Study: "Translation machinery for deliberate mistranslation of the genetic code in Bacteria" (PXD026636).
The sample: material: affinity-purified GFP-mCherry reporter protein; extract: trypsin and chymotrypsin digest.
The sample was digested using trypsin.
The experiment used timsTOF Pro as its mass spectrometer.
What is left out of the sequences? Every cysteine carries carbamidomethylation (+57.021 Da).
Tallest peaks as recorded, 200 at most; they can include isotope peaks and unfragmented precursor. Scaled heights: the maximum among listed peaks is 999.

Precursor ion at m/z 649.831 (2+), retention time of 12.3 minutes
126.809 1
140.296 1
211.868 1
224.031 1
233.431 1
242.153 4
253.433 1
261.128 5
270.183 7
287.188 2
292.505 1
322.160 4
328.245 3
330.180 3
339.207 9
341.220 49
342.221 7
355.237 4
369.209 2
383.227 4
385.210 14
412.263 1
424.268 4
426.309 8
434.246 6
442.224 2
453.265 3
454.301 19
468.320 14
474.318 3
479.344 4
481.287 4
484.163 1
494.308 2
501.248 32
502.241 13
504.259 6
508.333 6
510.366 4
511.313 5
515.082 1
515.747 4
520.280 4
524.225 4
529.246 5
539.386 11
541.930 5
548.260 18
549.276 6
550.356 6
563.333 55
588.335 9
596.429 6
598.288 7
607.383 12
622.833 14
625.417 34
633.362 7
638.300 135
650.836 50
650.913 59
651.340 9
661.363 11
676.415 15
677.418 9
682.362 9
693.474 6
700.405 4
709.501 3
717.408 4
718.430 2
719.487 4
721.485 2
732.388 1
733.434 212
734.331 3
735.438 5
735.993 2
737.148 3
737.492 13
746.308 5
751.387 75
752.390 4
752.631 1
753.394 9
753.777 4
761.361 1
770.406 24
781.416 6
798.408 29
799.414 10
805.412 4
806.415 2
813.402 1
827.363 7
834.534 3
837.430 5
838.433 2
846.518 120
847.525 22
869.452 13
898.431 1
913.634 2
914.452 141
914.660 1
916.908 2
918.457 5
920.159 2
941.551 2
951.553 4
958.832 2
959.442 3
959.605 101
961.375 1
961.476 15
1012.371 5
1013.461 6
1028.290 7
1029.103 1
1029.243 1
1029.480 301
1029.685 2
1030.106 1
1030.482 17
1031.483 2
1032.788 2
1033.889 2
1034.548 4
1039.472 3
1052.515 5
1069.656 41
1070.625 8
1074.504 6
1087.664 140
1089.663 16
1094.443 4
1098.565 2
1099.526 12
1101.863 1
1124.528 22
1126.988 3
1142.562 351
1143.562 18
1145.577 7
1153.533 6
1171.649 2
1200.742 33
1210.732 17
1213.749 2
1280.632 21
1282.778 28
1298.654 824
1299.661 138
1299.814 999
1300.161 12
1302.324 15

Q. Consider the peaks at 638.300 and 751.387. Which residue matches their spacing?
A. The gap is 113.087, which matches leucine or isoleucine (L/I), residue mass 113.084.

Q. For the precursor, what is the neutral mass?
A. (m/z − 1.00728) × 2 = 1297.647 Da.

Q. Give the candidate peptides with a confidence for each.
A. GVIDYLHYYR
Assignment confidence: near certain

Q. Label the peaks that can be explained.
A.
| m/z | ion |
|---|---|
| 270.183 | b3 |
| 385.210 | b4 |
| 501.248 | y3 |
| 633.362 | a6 |
| 638.300 | y4 |
| 661.363 | b6 |
| 751.387 | y5 |
| 752.390 | y5 isotope |
| 798.408 | b7 |
| 799.414 | b7 isotope |
| 914.452 | y6 |
| 961.476 | b8 |
| 1029.480 | y7 |
| 1030.482 | y7 isotope |
| 1031.483 | y7 2nd isotope |
| 1124.528 | b9 |
| 1142.562 | y8 |
| 1143.562 | y8 isotope |
| 1298.654 | prec |
| 1299.661 | prec isotope |
Further peaks fit a co-eluting peptide: VLQLLGLPYRK (2+), giving b3 341.220, b4 454.301, y4 563.333, y5 676.415, y6 733.434, b7 737.492, y7 846.518, y8 959.605, y9 1087.664, y10 1200.742